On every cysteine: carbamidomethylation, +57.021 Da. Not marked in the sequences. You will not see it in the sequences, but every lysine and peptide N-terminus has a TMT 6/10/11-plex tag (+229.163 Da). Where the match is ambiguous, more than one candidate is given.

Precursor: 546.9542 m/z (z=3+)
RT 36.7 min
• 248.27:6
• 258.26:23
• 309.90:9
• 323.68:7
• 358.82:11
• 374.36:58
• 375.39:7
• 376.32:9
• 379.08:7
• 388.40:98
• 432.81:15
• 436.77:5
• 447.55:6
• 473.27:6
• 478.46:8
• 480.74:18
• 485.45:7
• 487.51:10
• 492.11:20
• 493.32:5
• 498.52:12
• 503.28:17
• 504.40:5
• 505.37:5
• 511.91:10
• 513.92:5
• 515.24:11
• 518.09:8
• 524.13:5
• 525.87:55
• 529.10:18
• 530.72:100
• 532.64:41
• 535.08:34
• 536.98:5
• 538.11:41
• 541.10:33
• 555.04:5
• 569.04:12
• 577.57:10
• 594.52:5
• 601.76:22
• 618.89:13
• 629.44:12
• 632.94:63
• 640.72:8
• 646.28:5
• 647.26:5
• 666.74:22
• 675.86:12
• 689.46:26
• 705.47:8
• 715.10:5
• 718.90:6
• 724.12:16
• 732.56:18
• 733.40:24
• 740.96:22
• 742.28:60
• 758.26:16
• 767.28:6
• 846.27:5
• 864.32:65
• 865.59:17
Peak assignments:
- 503.28: y4
- 767.28: y6 +TY
- 864.32: y7 +P
- 432.81: y7 2+
- 640.72: y10 2+ +RME
- 515.24: b2 +ER
- 258.26: b2 2+
- 646.28: b3 +M
- 323.68: b3 2+
- 388.40: b4 2+ +E
- 436.77: b5 2+ +P
- 569.04: b7 2+ +TY
- 632.94: b8 2+ +Q
- 689.46: b9 2+ +L
- 478.46: b6-H2O 2+
- 541.10: prec-H2O 3+
- 504.40: y4 isotope
Rank 1: ERMEPTYQLSR (secure)
Formula: C67[13C]4H116N19[15N]O22S | Calculated mass: 1637.8398 Da | Error: +0.6 ppm | Matched intensity: 33% | Bonds covered: 8 of 10 | Protein: Syntaxin-binding protein 2 (STXBP2, Q15833) | Residues: 464-474 | Order not shown by the fragments: T6-Y7, S10-R11

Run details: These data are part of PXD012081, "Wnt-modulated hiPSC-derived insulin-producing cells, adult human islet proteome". Sample species: Homo sapiens. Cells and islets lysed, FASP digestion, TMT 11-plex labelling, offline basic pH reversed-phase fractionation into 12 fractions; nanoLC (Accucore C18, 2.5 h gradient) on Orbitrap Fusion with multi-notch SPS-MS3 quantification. Experimental condition: run type: fraction series; material: hiPSC-derived pancreatic endocrine cells and adult pancreatic islets (mixed in TMT pool); extract: basic pH reversed-phase peptide fraction. The protease here was trypsin. Mass spectrometer: Orbitrap Fusion. Fragmentation method: CID. Fragment m/z values are accurate only to about 0.5.